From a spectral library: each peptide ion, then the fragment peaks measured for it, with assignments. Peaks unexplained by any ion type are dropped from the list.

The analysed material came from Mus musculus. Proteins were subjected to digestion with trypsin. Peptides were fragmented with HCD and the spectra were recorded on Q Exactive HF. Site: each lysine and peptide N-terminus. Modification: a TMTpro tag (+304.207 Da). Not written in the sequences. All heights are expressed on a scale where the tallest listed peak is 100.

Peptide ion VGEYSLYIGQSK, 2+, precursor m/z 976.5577
BEGIN PEAKS
136.076;21.1 "Imm-Y"
305.215;59.8 "whole tag"
376.289;24.1 "a1"
404.284;53.1 "b1"
451.321;70.1 "y1"
538.355;57.4 "y2"
562.354;17.0 "a3"
590.349;24.5 "b3"
723.435;100.0 "y4"
822.436;22.6 "b5-18"
836.519;25.4 "y5"
840.445;67.5 "b5"
935.520;17.1 "b6-18"
953.529;63.9 "b6"
999.584;29.6 "y6"
1088.601;19.4 "a7"
1116.596;69.6 "b7"
END PEAKS
Probability correct: 99%

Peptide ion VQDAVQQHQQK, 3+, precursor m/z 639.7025
BEGIN PEAKS
101.072;28.0 "Imm-Q"
110.072;84.8 "Imm-H"
257.126;7.5 "int. QQ"
266.126;17.0 "int. QH"
305.215;24.4 "whole tag"
315.131;8.1 "int. QDA"
376.289;15.4 "a1"
394.185;8.7 "int. QQH"
404.284;39.3 "b1"
414.200;7.4 "int. QDAV"
422.754;13.6 "y4(2+)"
451.322;50.2 "y1"
532.344;13.6 "b2"
561.372;7.8 "y2-18"
562.355;18.5 "y2-17"
579.382;48.4 "y2"
605.832;9.6 "b8(2+)"
647.372;91.3 "b3"
669.863;10.7 "b9(2+)"
689.428;13.3 "y3-18"
690.415;29.8 "y3-17"
707.441;39.0 "y3"
718.410;100.0 "b4"
789.485;12.3 "a5"
817.479;71.4 "b5"
844.502;29.9 "y4"
945.539;40.8 "b6"
955.533;6.9 "y5-17"
1073.599;21.3 "b7"
1083.592;7.2 "y6-17"
END PEAKS
Probability correct: 99%

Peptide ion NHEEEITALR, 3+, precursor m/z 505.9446
BEGIN PEAKS
102.056;23.8 "Imm-E"
110.072;100.0 "Imm-H"
112.088;3.5 "Imm-R-17"
158.093;8.6 "y1-17"
173.093;5.0 "int. TA"
175.120;36.5 "y1"
197.130;1.8 "int. IT-18"
215.140;5.1 "int. IT"
231.099;4.4 "int. EE-28"
241.083;5.0 "int. EE-18"
259.094;7.1 "int. EE"
267.110;3.3 "int. HE"
268.167;1.8 "int. ITA-18"
270.150;4.3 "b2-17(2+)"
271.178;10.5 "y2-17"
278.663;31.0 "b2(2+)"
286.178;2.9 "int. ITA"
288.204;1.9 "y2"
305.216;4.6 "whole tag"
334.672;4.9 "b3-17(2+)"
342.214;6.2 "y3-17"
343.185;23.2 "b3(2+)"
359.242;8.9 "y3"
388.137;1.9 "int. EEE"
391.264;7.2 "a1"
399.194;3.5 "b4-17(2+)"
407.707;20.9 "b4(2+)"
415.219;2.9 "int. EITA"
419.259;73.2 "b1"
443.263;6.0 "y4-17"
460.290;29.2 "y4"
463.224;4.4 "b5-18(2+)"
472.229;16.2 "b5(2+)"
528.324;10.2 "a2"
528.771;1.9 "b6(2+)"
539.293;7.9 "b2-17"
549.286;3.8 "y9(2+)"
556.320;22.8 "b2"
573.375;25.7 "y5"
684.408;5.3 "y6-18"
685.361;1.8 "b3"
702.419;31.8 "y6"
813.452;8.9 "y7-18"
831.462;39.2 "y7"
942.497;8.4 "y8-18"
960.505;18.5 "y8"
1097.565;6.3 "y9"
END PEAKS
Probability correct: 99%

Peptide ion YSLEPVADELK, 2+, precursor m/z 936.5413
BEGIN PEAKS
305.216;23.3 "whole tag"
440.285;21.4 "a1"
451.322;63.1 "y1"
468.280;56.7 "b1"
537.304;5.7 "b2-18"
555.314;34.3 "b2"
564.407;34.6 "y2"
640.403;8.0 "a3"
668.396;37.5 "b3"
693.450;30.9 "y3"
769.445;9.4 "a4"
797.441;100.0 "b4"
808.476;10.2 "y4"
879.515;30.8 "y5"
965.569;5.5 "a6"
993.562;25.3 "b6"
1075.640;46.1 "y7"
1179.626;9.6 "b8"
1308.666;6.3 "b9"
END PEAKS
Probability correct: 99%

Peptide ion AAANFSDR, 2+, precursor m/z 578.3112
BEGIN PEAKS
112.088;9.2 "Imm-R-17"
120.082;17.4 "Imm-F"
158.093;13.6 "y1-17"
175.120;100.0 "y1"
290.147;2.6 "y2"
305.216;8.0 "whole tag"
348.258;3.5 "a1"
360.153;9.7 "y3-17"
376.254;16.9 "b1"
377.179;18.5 "y3"
447.291;13.5 "b2"
507.222;3.2 "y4-17"
518.328;9.4 "b3"
524.249;3.4 "y4"
621.267;3.9 "y5-17"
632.372;27.1 "b4"
709.330;3.2 "y6"
780.368;11.2 "y7"
END PEAKS
Probability correct: 99%